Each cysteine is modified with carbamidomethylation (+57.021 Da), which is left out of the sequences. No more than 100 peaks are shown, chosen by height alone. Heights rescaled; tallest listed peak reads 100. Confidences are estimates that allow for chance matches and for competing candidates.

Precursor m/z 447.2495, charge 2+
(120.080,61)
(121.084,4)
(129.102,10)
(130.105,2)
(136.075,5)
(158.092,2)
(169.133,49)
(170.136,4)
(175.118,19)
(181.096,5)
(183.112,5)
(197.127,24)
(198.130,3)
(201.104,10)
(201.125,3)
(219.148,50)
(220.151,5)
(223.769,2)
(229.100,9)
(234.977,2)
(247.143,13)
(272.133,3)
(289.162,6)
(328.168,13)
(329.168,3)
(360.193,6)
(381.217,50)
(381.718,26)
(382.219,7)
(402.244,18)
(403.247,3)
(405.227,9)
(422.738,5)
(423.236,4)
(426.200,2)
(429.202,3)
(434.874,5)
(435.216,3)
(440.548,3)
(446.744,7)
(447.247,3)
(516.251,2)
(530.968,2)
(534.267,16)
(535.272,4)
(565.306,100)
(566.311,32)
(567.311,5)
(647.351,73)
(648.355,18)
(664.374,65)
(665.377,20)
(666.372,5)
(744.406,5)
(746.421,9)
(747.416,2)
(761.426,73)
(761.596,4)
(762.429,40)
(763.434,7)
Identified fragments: y1 +R (175.118); y3 +MV (405.227); y4 +E (534.267); y5 +L (647.351); y6 +V (746.421); b2 +FV (247.143); y1-NH3 (158.092); a2 (219.148); precursor^2 (447.247); F immonium (120.080); F immonium 13C (121.084); a2 13C (220.151); y4 13C (535.272); y5 13C (648.355)
Best candidate: FVLEMVR
Chance of being right: 98%
Molecular formula: C41H68N10O10S
Calculated monoisotopic mass: 892.4841 Da
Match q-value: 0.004
Protein's organism: Caenorhabditis elegans

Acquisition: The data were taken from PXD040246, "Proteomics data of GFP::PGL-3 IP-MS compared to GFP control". The sample material stems from Caenorhabditis elegans. Conditions of this sample: material: embryos; treatment: heat stress (26 °C); extract: GFP-Trap immunoprecipitation. enzyme=trypsin. Spectra were recorded on Orbitrap Exploris 480 using HCD fragmentation.